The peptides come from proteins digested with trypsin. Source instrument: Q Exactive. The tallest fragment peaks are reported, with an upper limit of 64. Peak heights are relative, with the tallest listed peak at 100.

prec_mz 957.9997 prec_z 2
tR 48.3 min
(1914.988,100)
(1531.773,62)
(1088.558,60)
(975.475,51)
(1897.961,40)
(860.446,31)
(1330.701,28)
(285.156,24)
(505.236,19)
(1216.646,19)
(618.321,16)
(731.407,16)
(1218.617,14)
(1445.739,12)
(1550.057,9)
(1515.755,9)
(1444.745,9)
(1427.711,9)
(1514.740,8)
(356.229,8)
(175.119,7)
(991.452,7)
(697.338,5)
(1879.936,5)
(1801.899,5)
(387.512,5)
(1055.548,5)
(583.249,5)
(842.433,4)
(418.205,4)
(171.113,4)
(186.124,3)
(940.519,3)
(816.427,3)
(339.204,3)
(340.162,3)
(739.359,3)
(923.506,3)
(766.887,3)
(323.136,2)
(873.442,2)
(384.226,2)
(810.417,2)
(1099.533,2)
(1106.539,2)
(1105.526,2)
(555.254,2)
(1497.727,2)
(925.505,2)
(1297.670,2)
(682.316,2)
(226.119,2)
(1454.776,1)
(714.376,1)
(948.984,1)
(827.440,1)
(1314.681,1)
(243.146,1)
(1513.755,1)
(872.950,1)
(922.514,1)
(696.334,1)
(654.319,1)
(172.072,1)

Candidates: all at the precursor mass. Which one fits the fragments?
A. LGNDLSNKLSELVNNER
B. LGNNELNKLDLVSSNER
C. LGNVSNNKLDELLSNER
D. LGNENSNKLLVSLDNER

C.

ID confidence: almost certain
Identified fragments: 171.11 -> b2; 172.07 -> GN internal; 175.12 -> y1; 243.15 -> NK internal; 285.16 -> b3; 356.23 -> a4; 384.23 -> b4; 418.21 -> y3; 505.24 -> y4; 618.32 -> y5; 682.32 -> b7-NH3; 714.38 -> y6-NH3; 731.41 -> y6; 810.42 -> b8-NH3; 827.44 -> b8; 842.43 -> y7-H2O; 860.45 -> y7; 872.95 -> y15^2+; 922.51 -> b9-H2O; 940.52 -> b9; 948.98 -> precursor-H2O^2+; 975.48 -> y8; 1055.55 -> b10; 1088.56 -> y9; 1216.65 -> y10; 1297.67 -> b12; 1330.70 -> y11; 1427.71 -> y12-NH3; 1444.75 -> y12; 1445.74 -> y12 M+1; 1513.76 -> y13-H2O; 1514.74 -> y13-NH3; 1515.76 -> y13-NH3 M+1; 1531.77 -> y13; 1801.90 -> y16; 1914.99 -> precursor